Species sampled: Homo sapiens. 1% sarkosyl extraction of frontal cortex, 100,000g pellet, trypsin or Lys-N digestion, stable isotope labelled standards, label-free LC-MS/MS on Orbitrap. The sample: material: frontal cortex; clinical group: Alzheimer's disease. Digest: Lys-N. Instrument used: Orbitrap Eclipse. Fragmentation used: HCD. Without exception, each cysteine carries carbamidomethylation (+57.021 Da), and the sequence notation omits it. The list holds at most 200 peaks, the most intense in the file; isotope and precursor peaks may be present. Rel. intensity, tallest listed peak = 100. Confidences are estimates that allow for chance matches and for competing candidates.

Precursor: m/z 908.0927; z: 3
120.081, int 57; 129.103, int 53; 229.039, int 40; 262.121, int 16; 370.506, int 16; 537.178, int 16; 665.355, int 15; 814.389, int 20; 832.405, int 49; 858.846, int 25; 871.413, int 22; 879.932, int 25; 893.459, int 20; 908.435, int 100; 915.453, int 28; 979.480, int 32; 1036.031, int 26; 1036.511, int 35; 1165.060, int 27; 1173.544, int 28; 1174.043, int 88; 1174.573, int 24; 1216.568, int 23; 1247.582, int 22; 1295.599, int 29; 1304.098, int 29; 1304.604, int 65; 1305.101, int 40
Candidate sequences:
- KESKEETPGTEWEKVAQLCDFNP 90%
Modifications: only the fixed ones | Precursor error: -1.1 ppm | Intensity explained: 55% | Bond coverage: 8 of 22 | Protein match: Clathrin light chain B (CLTB, P09497) | Position in protein: 181-203 | Measured neutral mass: 2721.256 Da
Assignments: b22(2+) 13C at 1304.604; imm F at 120.081; b7 at 832.405; b22(2+) 13C2 at 1305.101; b17(2+) at 979.480; b22(2+) at 1304.098; b22-NH3(2+) at 1295.599; b20(2+) at 1173.544; b16(2+) at 915.453; b18(2+) at 1036.031; b15(2+) at 879.932; y10-NH3 at 1174.573; b11 at 1216.568; b15-NH3(2+) at 871.413; b7-H2O at 814.389; int(FN) at 262.121; int(CDFN) at 537.178